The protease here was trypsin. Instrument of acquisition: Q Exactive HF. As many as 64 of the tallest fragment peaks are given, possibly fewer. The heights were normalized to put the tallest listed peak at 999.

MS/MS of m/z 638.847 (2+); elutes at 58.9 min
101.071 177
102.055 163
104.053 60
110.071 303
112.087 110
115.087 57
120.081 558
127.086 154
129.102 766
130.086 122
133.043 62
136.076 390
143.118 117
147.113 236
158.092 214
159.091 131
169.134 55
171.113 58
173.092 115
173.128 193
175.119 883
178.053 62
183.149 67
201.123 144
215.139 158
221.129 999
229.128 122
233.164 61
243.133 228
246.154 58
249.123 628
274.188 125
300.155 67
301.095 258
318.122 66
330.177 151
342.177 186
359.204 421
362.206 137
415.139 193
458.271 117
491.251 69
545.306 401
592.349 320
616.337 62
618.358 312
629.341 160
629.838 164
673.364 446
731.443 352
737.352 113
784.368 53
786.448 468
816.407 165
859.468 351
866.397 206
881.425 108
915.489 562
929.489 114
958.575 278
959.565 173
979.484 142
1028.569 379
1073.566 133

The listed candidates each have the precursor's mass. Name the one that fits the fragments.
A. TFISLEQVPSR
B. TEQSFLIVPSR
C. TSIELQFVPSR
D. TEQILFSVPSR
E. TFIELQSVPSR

E, sequence TFIELQSVPSR.

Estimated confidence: near certain, 99%
Assignments:
101.071 → imm Q
102.055 → imm E
112.087 → imm R-NH3
120.081 → imm F
158.092 → y1-NH3
175.119 → y1
215.139 → internal-IE-CO
221.129 → a2
243.133 → internal-IE
249.123 → b2
342.177 → y3-NH3
359.204 → y3
362.206 → b3
458.271 → y4
491.251 → b4
545.306 → y5
629.838 → prec-H2O^2+
673.364 → y6
786.448 → y7
915.489 → y8
1028.569 → y9
Probably mixed in: DAIIEAYNDVR, 2+, precursor 639.82. Ions: y2 274.188, b3 300.155, y6 737.352, y7 866.397, y8 979.484